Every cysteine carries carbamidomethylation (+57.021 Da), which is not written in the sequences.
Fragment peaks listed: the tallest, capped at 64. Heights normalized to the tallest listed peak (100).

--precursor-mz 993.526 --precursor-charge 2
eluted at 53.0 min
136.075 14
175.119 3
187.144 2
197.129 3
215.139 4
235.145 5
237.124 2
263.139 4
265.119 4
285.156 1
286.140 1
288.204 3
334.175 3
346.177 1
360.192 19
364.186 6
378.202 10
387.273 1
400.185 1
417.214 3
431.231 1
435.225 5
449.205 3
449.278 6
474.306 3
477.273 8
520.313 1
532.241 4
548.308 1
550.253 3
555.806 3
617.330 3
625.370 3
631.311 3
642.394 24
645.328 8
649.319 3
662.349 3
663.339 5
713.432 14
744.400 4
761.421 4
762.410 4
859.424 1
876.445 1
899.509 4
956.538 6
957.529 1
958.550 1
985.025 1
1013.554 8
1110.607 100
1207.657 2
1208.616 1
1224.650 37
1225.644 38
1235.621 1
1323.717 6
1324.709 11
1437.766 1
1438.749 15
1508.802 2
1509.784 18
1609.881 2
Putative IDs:
#1 ITYVANVN(deam)PGGWAPASVLR (more likely than not, 70%)
#2 ITYVAN(deam)VNPGGWAPASVLR (less likely, 30%)
Protein's organism: Homo sapiens; Neutral mass: 1985.037 Da
Peak annotations (top candidate): {"175.119": "y1", "288.204": "y2", "387.273": "y3", "474.306": "y4", "642.394": "y6", "713.432": "y7", "899.509": "y8", "956.538": "y9", "1013.554": "y10", "1110.607": "y11", "555.806": "y11++", "1225.644": "y12", "1324.709": "y13", "1438.749": "y14", "1509.784": "y15", "215.139": "b2", "378.202": "b3", "477.273": "b4", "548.308": "b5", "662.349": "b6", "761.421": "b7", "876.445": "b8", "625.370": "y6-NH3", "1208.616": "y12-NH3", "197.129": "b2-H2O", "360.192": "b3-H2O", "645.328": "b6-NH3", "744.400": "b7-NH3", "859.424": "b8-NH3", "187.144": "a2", "449.278": "a4", "520.313": "a5", "985.025": "parent-NH3++", "235.145": "internal-YV-CO", "237.124": "internal-TY-CO", "263.139": "internal-YV", "265.119": "internal-TY", "285.156": "internal-VAN", "334.175": "internal-YVA", "346.177": "internal-TYV-H2O", "364.186": "internal-TYV", "400.185": "internal-ANVN(deam)", "435.225": "internal-TYVA", "136.075": "immonium Y"}

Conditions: Source species: Homo sapiens. The sample was digested using trypsin. Fragmentation | HCD.